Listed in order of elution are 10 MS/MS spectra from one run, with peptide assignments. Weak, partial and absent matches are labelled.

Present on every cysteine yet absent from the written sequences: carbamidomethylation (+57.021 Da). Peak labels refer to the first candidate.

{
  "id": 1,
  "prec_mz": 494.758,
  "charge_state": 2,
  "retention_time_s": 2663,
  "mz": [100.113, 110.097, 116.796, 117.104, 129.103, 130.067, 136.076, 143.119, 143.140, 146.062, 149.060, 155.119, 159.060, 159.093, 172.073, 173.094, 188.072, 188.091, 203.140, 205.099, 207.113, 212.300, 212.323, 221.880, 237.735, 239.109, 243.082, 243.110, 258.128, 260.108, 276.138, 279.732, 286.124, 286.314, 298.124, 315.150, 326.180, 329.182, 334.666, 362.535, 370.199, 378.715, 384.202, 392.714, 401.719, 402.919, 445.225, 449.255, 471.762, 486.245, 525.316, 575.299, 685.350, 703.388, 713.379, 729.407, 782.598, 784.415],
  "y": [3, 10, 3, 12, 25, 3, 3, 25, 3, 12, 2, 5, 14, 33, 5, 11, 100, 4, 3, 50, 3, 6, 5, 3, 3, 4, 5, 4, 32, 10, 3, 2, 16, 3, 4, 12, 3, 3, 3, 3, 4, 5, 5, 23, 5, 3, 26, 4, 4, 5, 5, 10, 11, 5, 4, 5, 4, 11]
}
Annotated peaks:
y1	205.10
immonium W	159.09
a2	258.13
b7^2+	392.71
b2	286.12
y3-H2O	315.15
b7	784.42
y5	575.30
precursor-NH3^2+	486.25
b7-NH3^2+	384.20
y6	703.39
int(NGA)	243.11
b6	713.38
y2	276.14
Match: (+26)-VCKKNGAW (confidence 50%)
Observed mass: 987.501 Da

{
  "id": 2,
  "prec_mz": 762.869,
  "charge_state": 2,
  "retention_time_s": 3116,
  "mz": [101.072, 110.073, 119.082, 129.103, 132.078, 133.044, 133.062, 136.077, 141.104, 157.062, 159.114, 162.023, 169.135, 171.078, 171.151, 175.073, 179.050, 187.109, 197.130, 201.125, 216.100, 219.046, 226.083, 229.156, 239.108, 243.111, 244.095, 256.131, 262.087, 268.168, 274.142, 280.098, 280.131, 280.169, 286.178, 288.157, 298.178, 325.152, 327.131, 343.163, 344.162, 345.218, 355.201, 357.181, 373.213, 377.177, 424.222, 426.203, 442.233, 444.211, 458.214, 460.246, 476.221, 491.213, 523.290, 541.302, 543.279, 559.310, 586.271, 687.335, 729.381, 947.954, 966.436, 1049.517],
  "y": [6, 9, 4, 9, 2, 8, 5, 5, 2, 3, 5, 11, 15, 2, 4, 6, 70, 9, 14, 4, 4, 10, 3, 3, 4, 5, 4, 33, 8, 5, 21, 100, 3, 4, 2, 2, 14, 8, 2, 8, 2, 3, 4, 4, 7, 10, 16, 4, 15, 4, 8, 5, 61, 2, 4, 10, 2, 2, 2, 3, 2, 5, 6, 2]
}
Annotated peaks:
y2	280.10
y1	179.05
y4	476.22
b3-H2O	256.13
b3	274.14
int(PV-CO)	169.14
b5-H2O	442.23
int(PVT)	298.18
int(PV)	197.13
b6-H2O	541.30
int(SV)	187.11
y4-H2O	458.21
immonium C(cam)	133.04
y2-H2O	262.09
b4	373.21
b2	175.07
y9	966.44
immonium Q	101.07
int(SVV-H2O)	268.17
int(SV-CO)	159.11
b5	460.25
int(SQ)	216.10
int(PVT-H2O)	280.17
b4-H2O	355.20
int(VT)	201.13
b2-H2O	157.06
a4	345.22
b8-H2O	729.38
y5-H2O	586.27
b11	1049.52
int(SVT)	288.16
b6	559.31
int(SVV)	286.18
Match: SSVVSVTSSSQPVTC (confidence 99%)
Observed mass: 1523.723 Da
Stretches of unproven order: T7-Q11, P12-V13

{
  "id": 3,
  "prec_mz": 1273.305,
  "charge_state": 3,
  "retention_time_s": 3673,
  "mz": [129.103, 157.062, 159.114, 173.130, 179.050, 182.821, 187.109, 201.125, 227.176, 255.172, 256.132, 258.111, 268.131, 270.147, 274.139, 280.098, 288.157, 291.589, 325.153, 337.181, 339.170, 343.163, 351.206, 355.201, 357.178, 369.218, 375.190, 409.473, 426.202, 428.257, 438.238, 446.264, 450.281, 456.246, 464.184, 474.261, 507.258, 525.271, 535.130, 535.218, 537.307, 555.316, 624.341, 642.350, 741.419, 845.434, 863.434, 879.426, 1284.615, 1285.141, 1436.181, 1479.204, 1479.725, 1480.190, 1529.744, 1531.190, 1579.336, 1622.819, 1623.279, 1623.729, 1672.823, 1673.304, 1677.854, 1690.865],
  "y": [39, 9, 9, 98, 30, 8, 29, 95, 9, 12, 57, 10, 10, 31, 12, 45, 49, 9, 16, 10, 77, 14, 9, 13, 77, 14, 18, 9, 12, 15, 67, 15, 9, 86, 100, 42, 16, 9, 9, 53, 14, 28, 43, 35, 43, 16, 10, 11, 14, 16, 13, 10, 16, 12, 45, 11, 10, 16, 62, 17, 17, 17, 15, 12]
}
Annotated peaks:
y4	464.18
a2	173.13
b2	201.13
b5-H2O	456.25
b4-H2O	357.18
y31^2+	1623.28
int(APS)	256.13
y5	535.22
b3	288.16
y2	280.10
b8-H2O	741.42
b5	474.26
b7-H2O	642.35
b3-H2O	270.15
y1	179.05
int(SV)	187.11
b6-H2O	555.32
b4	375.19
y32^2+	1672.82
y16^2+	845.43
y24^2+	1285.14
y28^2+	1479.73
b33^2+	1677.85
a5	446.26
int(TVAP)	369.22
y27^2+	1436.18
int(VAPS)	355.20
y8	863.43
int(SV-CO)	159.11
Match: SLSSVVSVTSSSQPVTCN(deam)VAHPATNTKVDKTVAPSTC (confidence 70%) or SLSSVVSVTSSSQPVTCNVAHPATNTKVDKTVAPSTC with an M+1 precursor (confidence 10%) or SLSSVVSVTSSSQPVTCNVAHPATN(deam)TKVDKTVAPSTC (confidence 5%)
A deamidated peptide is hard to tell from a heavier isotope of the unmodified one.
Observed mass: 3816.893 Da

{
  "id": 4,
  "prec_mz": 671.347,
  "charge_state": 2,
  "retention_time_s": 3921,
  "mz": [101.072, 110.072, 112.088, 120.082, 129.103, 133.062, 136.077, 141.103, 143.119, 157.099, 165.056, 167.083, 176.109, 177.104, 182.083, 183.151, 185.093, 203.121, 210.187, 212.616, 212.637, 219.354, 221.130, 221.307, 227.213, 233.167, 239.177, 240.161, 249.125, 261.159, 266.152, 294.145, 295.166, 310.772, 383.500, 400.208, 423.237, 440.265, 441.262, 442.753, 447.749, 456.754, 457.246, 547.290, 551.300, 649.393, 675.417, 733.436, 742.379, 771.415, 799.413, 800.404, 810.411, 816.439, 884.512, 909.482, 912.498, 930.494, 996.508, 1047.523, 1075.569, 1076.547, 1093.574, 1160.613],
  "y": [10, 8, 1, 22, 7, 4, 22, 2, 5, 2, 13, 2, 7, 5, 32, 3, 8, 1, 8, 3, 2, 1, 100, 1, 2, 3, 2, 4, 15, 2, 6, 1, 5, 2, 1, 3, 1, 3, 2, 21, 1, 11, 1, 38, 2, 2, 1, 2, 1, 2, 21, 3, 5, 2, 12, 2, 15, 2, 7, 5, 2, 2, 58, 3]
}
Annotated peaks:
a2	221.13
y10	1093.57
y10^2+	547.29
y1	182.08
immonium Y	136.08
immonium F	120.08
b7-NH3	799.41
b2	249.13
immonium Q	101.07
int(PS)	185.09
y9	996.51
b10	1047.52
y2	295.17
y7	810.41
b7-NH3^2+	400.21
int(PSVR)	440.27
b11	1160.61
y8	909.48
int(PS-H2O)	167.08
b7	816.44
y10-H2O	1075.57
y10-NH3	1076.55
int(PS-CO)	157.10
immonium R-NH3	112.09
Match: TFPSVRQSSGLY (confidence 99%)
Observed mass: 1340.679 Da
Stretches of unproven order: T1-F2, R6-Q7, S8-G10

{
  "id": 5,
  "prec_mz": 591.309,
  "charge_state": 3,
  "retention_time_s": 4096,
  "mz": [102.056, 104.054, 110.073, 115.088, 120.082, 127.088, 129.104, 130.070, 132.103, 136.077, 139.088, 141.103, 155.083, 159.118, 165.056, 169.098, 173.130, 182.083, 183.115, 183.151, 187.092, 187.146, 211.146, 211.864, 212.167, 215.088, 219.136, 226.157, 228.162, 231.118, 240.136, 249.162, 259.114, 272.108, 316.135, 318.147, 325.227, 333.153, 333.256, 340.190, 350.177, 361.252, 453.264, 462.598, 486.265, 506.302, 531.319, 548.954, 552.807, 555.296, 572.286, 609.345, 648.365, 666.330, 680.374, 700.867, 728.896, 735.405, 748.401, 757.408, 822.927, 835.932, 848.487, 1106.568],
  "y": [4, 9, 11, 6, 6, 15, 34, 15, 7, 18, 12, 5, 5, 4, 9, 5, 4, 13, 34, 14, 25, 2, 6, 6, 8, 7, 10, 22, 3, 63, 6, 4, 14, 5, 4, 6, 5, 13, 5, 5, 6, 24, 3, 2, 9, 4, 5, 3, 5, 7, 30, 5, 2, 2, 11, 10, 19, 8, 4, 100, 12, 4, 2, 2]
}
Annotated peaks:
y14^2+	757.41
a2	231.12
y13^2+	728.90
b2	259.11
y15^2+	822.93
y12^2+	680.37
y2	219.14
immonium M	104.05
y13^3+	486.27
y7	735.41
y1	132.10
b3	316.14
immonium E	102.06
y14-H2O^2+	748.40
y15^3+	548.95
y10	1106.57
y6	648.37
y8	848.49
Match: (+26)-TMGPPREELSSRSVSL (confidence 85%)
Observed mass: 1770.905 Da
Stretches of unproven order: P5-R6, S11-V14

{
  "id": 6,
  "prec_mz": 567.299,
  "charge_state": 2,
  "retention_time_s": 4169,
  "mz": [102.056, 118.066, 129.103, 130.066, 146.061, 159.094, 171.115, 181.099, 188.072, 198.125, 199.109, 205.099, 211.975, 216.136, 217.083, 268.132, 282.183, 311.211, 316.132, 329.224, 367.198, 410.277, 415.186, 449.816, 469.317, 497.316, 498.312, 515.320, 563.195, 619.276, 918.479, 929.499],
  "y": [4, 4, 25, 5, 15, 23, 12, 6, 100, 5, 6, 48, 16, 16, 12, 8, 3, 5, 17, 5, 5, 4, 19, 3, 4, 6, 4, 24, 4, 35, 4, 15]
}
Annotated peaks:
y1	205.10
y5	619.28
b5	515.32
immonium W	159.09
int(PTSE)	415.19
y2-H2O	316.13
b2	216.14
b9	929.50
int(SE)	217.08
b5-H2O	497.32
b2-NH3	199.11
b3-H2O	311.21
b2-H2O	198.13
b3	329.22
immonium E	102.06
y8	918.48
Match: SKLSVPTSEW (confidence 85%)
Observed mass: 1132.583 Da
Stretches of unproven order: S1-K2, S4-V5, P6-E9

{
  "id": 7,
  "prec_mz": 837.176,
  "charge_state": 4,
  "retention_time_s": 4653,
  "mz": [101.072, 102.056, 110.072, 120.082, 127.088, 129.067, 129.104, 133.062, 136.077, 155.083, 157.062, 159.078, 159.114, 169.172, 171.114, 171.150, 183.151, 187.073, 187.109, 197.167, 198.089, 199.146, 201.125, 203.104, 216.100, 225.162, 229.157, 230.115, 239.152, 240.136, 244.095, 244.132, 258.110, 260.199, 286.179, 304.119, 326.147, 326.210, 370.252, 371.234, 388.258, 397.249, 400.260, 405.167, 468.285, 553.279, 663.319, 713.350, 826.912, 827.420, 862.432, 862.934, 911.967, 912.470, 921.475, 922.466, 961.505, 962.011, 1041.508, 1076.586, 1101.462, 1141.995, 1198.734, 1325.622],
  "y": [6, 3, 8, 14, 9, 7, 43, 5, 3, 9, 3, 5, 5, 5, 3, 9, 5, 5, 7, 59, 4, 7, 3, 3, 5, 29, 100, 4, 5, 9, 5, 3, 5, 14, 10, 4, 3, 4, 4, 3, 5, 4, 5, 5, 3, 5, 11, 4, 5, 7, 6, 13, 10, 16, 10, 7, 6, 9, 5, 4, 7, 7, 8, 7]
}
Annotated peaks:
a2	197.17
b2	225.16
y17^2+ isotope	912.47
immonium F	120.08
y2	260.20
y16^2+ isotope	862.93
b13^2+	663.32
y17^2+	911.97
b9	921.48
y18^2+ isotope	962.01
immonium H	110.07
b13	1325.62
y15^2+ isotope	827.42
y16^2+	862.43
immonium Q	101.07
y18^2+	961.51
int(AGE)	258.11
y15^2+	826.91
int(TTSD)	405.17
b11-H2O^2+	553.28
y3	388.26
b4	397.25
y10	1076.59
b3	326.21
y3-NH3	371.23
immonium E	102.06
int(TAA)	244.13
b5	468.29
Match: (+26)-VVTAAHCGVTTSDVVVAGEFDQGSSSEKIQKL (confidence 35%)
Observed mass: 3344.675 Da

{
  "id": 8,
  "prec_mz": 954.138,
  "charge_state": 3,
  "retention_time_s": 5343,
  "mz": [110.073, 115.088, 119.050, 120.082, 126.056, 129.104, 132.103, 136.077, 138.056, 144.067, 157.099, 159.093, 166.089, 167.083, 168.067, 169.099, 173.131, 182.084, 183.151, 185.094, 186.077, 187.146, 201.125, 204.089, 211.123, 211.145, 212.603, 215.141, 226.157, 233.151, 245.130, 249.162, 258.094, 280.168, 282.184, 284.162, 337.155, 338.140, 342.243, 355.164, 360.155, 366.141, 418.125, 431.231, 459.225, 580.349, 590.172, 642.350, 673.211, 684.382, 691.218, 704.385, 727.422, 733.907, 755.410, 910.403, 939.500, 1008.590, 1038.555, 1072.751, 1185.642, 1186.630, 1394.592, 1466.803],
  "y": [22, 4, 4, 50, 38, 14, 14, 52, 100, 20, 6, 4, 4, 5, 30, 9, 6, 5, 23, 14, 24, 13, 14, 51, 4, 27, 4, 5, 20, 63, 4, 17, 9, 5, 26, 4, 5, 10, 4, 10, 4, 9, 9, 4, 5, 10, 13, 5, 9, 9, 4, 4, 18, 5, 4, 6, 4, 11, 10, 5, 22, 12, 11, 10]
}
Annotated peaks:
y2	233.15
immonium F	120.08
int(PLA)	282.18
b12	1185.64
y1	132.10
int(PCCGD)	590.17
y13	1394.59
int(PKAPSV)	580.35
b11	1038.56
b15	1466.80
int(PCC)	418.13
b2-H2O	169.10
b7	684.38
b15^2+	733.91
y2-H2O	215.14
b5	459.23
b10	939.50
int(PCCGDT)	691.22
b8	755.41
int(SSGQ)	360.16
int(PSV)	284.16
a5	431.23
y7	704.39
Match: VSSGQPKAPSVFPLAPCCGDTPSSTVTL (confidence 90%)
Observed mass: 2859.392 Da
Stretches of unproven order: V1-Q5, P6-K7, P9-S10, P13-A15, P16-T21, P22-V26

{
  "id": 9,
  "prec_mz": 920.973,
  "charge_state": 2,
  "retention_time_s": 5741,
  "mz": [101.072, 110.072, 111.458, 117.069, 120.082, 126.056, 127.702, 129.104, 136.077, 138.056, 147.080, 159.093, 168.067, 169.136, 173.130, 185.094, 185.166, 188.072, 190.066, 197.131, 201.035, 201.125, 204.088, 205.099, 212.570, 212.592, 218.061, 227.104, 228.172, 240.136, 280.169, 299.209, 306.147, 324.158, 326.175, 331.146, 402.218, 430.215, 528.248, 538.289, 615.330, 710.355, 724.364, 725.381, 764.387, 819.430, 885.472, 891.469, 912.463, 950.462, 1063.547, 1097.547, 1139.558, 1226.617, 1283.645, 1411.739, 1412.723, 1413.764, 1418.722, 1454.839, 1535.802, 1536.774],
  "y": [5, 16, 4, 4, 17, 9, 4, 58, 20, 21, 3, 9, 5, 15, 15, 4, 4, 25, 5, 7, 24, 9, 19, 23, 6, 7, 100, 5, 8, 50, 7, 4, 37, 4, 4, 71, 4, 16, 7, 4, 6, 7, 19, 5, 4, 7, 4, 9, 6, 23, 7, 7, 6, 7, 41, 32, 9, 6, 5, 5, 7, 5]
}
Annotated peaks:
b2	218.06
b3	331.15
y11	1283.65
y2	306.15
y12	1411.74
y8	950.46
y1	205.10
immonium Y	136.08
b4	430.22
int(PV-CO)	169.14
int(VT-CO)	173.13
int(VT)	201.13
immonium W	159.09
b8	891.47
int(VK)	228.17
y9	1063.55
b14	1535.80
b13-NH3^2+	710.36
int(PV)	197.13
y10	1226.62
b6	615.33
b10	1139.56
precursor-NH3^2+	912.46
b13-H2O	1418.72
a2	190.07
a4	402.22
Match: GCLVKGYLPEPVTVTW with a sodium ion in place of a proton (+21.982 Da); the site is not settled (confidence 90%)
Observed mass: 1839.931 Da

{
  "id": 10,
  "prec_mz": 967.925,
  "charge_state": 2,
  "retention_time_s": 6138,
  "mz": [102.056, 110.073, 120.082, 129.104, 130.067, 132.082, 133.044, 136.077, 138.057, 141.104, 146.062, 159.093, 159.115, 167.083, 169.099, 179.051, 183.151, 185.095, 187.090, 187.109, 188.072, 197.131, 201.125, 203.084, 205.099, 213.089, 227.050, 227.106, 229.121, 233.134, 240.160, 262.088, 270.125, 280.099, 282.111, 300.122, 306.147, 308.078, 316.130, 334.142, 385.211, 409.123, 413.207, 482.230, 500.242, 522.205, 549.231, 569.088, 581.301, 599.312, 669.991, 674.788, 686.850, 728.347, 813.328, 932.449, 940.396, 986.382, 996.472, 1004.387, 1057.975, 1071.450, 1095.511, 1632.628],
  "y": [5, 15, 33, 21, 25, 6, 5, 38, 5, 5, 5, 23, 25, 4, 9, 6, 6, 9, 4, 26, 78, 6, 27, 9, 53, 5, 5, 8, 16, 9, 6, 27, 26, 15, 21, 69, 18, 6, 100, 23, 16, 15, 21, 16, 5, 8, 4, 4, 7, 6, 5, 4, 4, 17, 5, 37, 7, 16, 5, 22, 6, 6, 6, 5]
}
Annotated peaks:
y2-H2O	316.13
int(PSD)	300.12
y1	205.10
immonium Y	136.08
y8	932.45
immonium F	120.08
b2	262.09
y2	334.14
immonium W	159.09
int(PSD-H2O)	282.11
int(PSDI)	413.21
b8-NH3	986.38
b3	409.12
b4	522.21
y9	1095.51
int(PSDISV)	599.31
immonium E	102.06
int(PSDIS)	500.24
immonium C(cam)	133.04
y1-H2O	187.09
Match: TCM(ox)INGFYPSDISVEW (confidence 90%)
Observed mass: 1933.835 Da
Stretches of unproven order: T1-C2, N5-F7, P9-V14

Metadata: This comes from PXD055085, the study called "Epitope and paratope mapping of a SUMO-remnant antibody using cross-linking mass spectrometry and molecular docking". The sample is from Oryctolagus sp. 'Rabbit_OD'. Sample conditions: material: purified SUMO-remnant antibody; treatment: cross-linked with NQTGG peptide (DSS). Digestion was done with chymotrypsin.